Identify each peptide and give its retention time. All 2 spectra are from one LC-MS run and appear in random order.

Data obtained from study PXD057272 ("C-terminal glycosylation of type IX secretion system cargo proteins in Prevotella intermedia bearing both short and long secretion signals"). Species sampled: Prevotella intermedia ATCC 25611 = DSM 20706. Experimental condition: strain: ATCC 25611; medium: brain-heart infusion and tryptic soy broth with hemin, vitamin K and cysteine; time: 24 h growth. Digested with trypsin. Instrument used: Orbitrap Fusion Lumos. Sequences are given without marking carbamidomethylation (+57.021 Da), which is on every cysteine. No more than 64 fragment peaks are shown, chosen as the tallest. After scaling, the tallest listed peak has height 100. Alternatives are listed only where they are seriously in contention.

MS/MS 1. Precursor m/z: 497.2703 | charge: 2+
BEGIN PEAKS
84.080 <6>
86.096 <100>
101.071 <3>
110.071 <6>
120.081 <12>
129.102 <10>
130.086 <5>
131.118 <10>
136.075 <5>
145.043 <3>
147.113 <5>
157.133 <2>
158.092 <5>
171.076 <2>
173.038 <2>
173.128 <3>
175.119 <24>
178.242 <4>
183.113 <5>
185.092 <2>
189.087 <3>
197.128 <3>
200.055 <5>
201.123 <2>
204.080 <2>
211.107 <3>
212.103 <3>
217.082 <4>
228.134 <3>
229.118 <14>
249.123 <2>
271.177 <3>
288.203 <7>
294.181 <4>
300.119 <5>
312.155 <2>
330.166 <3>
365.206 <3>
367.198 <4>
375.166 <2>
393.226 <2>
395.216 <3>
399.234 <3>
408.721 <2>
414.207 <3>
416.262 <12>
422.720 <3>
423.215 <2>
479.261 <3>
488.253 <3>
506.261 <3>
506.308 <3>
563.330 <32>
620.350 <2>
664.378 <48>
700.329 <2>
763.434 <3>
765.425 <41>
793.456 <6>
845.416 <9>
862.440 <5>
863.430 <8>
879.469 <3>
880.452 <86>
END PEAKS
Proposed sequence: LN[Deamidated]TTFQLR (confidence 0.99)
Annotation: [(86.096, "L/I immonium"), (101.071, "Q immonium"), (120.081, "F immonium"), (158.092, "y1-NH3+"), (175.119, "y1+"), (189.087, "int N[Deamidated]T-CO"), (201.123, "a2+"), (211.107, "b2-H2O+"), (217.082, "int N[Deamidated]T"), (229.118, "b2+"), (249.123, "int TF"), (271.177, "y2-NH3+"), (288.203, "y2+"), (312.155, "b3-H2O+"), (330.166, "b3+"), (399.234, "y3-NH3+"), (416.262, "y3+"), (563.330, "y4+"), (664.378, "y5+"), (765.425, "y6+"), (862.440, "y7-H2O+"), (863.430, "y7-NH3+"), (880.452, "y7+")]
RT (min): 36.2

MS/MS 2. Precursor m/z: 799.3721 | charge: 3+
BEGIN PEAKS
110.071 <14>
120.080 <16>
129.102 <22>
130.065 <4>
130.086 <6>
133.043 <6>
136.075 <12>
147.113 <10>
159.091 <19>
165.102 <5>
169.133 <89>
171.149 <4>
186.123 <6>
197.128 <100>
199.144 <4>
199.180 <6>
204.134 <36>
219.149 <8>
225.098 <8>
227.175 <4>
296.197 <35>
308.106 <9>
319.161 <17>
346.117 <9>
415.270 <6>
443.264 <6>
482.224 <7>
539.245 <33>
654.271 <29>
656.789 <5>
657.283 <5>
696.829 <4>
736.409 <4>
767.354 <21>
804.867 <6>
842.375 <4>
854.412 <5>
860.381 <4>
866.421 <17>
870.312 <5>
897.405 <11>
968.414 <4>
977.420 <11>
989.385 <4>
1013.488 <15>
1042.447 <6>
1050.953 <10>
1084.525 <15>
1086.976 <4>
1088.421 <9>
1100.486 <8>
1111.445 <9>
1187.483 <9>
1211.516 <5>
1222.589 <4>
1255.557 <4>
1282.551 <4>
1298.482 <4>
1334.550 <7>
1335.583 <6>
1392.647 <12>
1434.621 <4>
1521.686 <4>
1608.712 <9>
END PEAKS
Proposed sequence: PVVFCGQSEGGGHAFVIDGYDGK (confidence 0.99)
Annotation: [(110.071, "H immonium"), (120.080, "F immonium"), (129.102, "y1-H2O+"), (130.086, "y1-NH3+"), (133.043, "C(cam) immonium"), (136.075, "Y immonium"), (147.113, "y1+"), (169.133, "a2+"), (171.149, "int VV-CO"), (186.123, "y2-H2O+"), (197.128, "b2+"), (199.144, "int VV"), (204.134, "y2+"), (296.197, "b3+"), (308.106, "int FC"), (319.161, "y3+"), (346.117, "int CGQ"), (415.270, "a4+"), (443.264, "b4+"), (482.224, "y4+"), (539.245, "y5+"), (654.271, "y6+"), (656.789, "b13++"), (696.829, "y14++"), (767.354, "y7+"), (804.867, "y16++"), (860.381, "y17-NH3++"), (866.421, "y8+"), (897.405, "y18++"), (968.414, "y19-H2O++"), (977.420, "y19++"), (1013.488, "y9+"), (1042.447, "y20-NH3++"), (1050.953, "y20++"), (1084.525, "y10+"), (1100.486, "y21++"), (1392.647, "y14+"), (1521.686, "y15+"), (1608.712, "y16+")]
RT (min): 39.6